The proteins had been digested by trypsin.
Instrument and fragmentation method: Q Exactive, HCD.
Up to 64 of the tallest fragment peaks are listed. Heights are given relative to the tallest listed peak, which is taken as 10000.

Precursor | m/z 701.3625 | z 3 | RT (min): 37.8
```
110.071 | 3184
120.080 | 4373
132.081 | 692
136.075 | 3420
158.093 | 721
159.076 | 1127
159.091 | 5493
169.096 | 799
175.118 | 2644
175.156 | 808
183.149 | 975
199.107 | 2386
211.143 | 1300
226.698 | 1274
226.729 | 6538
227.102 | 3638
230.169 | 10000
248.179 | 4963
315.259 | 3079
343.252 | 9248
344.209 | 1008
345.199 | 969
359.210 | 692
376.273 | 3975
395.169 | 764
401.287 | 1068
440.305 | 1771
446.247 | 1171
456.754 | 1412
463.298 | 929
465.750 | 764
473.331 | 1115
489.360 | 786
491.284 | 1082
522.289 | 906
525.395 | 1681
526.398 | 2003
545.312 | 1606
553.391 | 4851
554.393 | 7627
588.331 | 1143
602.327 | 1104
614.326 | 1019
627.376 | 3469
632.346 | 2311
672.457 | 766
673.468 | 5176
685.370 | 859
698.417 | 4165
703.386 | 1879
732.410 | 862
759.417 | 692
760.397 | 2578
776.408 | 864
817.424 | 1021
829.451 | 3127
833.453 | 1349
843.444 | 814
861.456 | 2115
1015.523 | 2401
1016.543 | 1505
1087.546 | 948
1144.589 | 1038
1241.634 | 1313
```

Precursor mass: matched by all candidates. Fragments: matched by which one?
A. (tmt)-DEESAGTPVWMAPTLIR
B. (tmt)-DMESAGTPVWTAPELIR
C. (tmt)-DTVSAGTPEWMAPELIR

C
Matched b and y ions per candidate: 3 for A, 5 for B and 16 for C.

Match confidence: secure
Fragment ions: 158.093 y_1-NH3, 159.091 immonium W, 175.118 y_1, 230.169 cleaved tag, 345.199 b_1, 401.287 y_3, 446.247 b_2, 545.312 b_3, 614.326 b_4-H2O, 627.376 y_5, 632.346 b_4, 685.370 b_5-H2O, 698.417 y_6, 703.386 b_5, 732.410 a_6, 760.397 b_6, 829.451 y_7, 833.453 a_7, 843.444 b_7-H2O, 861.456 b_7, 1015.523 y_8, 1016.543 y_8 M+1, 1087.546 b_9, 1144.589 y_9, 1241.634 y_10